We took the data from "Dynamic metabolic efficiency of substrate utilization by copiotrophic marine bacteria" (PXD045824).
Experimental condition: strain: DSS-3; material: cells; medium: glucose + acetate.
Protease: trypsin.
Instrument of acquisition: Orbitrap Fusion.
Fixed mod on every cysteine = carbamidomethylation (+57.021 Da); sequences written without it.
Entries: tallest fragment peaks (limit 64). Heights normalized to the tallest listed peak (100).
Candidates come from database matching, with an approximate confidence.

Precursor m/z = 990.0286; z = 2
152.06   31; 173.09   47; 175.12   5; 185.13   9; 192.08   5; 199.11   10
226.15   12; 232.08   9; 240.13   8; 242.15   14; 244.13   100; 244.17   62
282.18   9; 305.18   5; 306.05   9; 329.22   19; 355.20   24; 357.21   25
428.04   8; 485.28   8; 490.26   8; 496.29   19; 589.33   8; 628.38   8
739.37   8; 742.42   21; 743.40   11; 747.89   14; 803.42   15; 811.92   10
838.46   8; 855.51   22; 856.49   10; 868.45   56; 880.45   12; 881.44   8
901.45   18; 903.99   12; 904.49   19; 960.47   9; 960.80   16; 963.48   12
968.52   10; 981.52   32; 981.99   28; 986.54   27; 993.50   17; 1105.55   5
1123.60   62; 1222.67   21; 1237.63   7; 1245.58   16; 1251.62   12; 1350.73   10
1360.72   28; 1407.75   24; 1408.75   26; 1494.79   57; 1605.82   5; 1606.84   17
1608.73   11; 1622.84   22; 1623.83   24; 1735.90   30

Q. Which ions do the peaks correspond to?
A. 173.09 [b2]; 185.13 [int(AL)]; 226.15 [y2-H2O]; 242.15 [int(LQ)]; 244.13 [b3]; 244.17 [y2]; 329.22 [a4]; 355.20 [y3-H2O]; 357.21 [b4]; 485.28 [b5]; 628.38 [y5]; 739.37 [b8-H2O]; 742.42 [y6]; 747.89 [y13++]; 803.42 [y14-NH3++]; 811.92 [y14++]; 855.51 [y7]; 868.45 [b16++]; 903.99 [y16++]; 904.49 [y16++ iso1]; 981.52 [precursor-NH3++]; 986.54 [y8]; 993.50 [b10]; 1123.60 [y9]; 1222.67 [y10]; 1237.63 [b12]; 1350.73 [y11]; 1407.75 [y12]; 1408.75 [y12 iso1]; 1494.79 [y13]; 1605.82 [y14-NH3]; 1606.84 [b15]; 1622.84 [y14]; 1623.83 [y14 iso1]; 1735.90 [b16]

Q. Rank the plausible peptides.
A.
1. TAALQSGQVHMINRVEPK 0.99

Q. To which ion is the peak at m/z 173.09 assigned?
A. The signal at m/z 173.09 is annotated b2: the first 2 residues (TA), charge 1+.

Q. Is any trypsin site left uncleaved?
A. Yes, 1; the enzyme did not cut after R14.

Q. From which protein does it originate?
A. Peptide/nickel/opine uptake family ABC transporter, periplasmic substrate-binding protein (SPO2995, Q5LP55, Ruegeria pomeroyi), residues 281 to 298.

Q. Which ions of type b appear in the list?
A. b2, b3, b4, b5, b10, b12, b15 and b16.